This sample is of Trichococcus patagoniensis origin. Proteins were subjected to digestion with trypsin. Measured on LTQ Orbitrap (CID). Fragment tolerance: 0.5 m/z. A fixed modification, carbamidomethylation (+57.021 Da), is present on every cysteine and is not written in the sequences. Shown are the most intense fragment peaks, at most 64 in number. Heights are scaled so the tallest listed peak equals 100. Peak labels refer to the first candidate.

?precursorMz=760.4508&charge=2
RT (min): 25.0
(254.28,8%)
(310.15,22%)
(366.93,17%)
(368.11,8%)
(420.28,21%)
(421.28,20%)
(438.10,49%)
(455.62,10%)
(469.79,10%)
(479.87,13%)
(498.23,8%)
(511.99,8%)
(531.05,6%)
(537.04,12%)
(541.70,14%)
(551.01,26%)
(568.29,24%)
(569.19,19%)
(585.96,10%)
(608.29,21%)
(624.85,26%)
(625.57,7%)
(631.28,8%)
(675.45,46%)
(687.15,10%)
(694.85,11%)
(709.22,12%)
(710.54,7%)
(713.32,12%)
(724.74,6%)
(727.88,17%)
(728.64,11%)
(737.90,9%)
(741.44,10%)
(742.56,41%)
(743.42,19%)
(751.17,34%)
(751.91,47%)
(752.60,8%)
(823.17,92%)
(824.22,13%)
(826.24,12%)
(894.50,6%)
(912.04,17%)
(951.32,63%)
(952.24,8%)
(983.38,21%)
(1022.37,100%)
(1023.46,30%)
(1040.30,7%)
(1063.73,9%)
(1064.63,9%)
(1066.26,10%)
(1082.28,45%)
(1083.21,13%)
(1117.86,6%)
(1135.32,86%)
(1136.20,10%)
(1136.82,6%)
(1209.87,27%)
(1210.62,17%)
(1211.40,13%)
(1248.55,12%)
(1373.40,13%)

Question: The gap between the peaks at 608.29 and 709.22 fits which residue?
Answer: Spacing 100.93 -> threonine (T), residue mass 101.05.

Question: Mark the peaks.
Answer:
ion	m/z
y2	310.15
b4-18	366.93
y3	438.10
b5	498.23
y9(2+)	511.99
y4	537.04
b11(2+)	541.70
b6-18	551.01
y10(2+)	568.29
y5	608.29
y11(2+)	624.85
y12(2+)	675.45
y6	709.22
precursor-18(2+)	751.17
y7	823.17
y7 13C	824.22
b9-18	894.50
y8	951.32
y8 13C	952.24
b10	983.38
y9	1022.37
y9 13C	1023.46
b11	1082.28
b11 13C	1083.21
y10	1135.32
y10 13C	1136.20
b12	1210.62
y11	1248.55
b13	1373.40

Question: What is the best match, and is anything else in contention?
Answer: GITILAKNTAVQYK (confidence 0.99)

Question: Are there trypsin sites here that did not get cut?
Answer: 1 (after K7).

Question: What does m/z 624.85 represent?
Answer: The identity of the m/z 624.85 peak is y11(2+): the last 11 residues (ILAKNTAVQYK), charge 2+.

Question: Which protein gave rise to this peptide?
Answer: Large ribosomal subunit assembly factor BipA (bipA, A0A2T5IRC9), residues 55 to 68.